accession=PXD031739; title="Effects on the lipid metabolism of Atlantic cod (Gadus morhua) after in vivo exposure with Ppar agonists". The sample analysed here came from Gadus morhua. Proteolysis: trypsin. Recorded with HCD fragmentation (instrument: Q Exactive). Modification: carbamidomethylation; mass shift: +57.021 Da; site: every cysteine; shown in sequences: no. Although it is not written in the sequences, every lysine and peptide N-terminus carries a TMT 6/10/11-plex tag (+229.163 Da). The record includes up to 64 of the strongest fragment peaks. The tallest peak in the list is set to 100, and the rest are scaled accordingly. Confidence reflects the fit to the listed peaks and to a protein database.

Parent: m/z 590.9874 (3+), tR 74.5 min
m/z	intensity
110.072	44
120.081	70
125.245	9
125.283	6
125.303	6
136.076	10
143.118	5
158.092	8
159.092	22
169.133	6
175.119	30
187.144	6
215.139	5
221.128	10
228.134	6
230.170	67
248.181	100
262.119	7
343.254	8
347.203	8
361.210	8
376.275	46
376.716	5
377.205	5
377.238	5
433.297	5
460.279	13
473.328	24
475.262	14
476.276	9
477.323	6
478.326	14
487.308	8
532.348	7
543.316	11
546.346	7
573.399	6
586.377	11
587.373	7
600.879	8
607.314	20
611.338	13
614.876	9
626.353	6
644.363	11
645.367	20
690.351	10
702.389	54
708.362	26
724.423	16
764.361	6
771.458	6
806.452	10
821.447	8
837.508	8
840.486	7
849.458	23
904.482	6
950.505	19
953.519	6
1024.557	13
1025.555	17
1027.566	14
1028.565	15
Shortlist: {"MVM[Oxidation]TLTFGGIQATR": "leaning, 80%", "M[Oxidation]VMTLTFGGIQATR": "doubtful, 20%"}
Localization is not certain.
From protein: Cellular retinoic acid-binding protein 1 (fabp7a, A0A8C5F734); Location: 114-127; Organism: Gadus morhua; Measured neutral mass: 1769.940 Da
Peak annotations under the best match: 120.081 is imm. F, 230.170 is cleaved tag, 702.389 is y7, 175.119 is y1, 708.362 is b4, 849.458 is y8, 607.314 is b3, 645.367 is y6, 950.505 is y9, 475.262 is y4, 460.279 is b2, 644.363 is b4-CH4SO, 543.316 is b3-CH4SO, 690.351 is b4-H2O, 821.447 is b5, 347.203 is y3, 158.092 is y1-NH3, 361.210 is b1, 262.119 is int FGG, 228.134 is int GGI, 904.482 is b6-H2O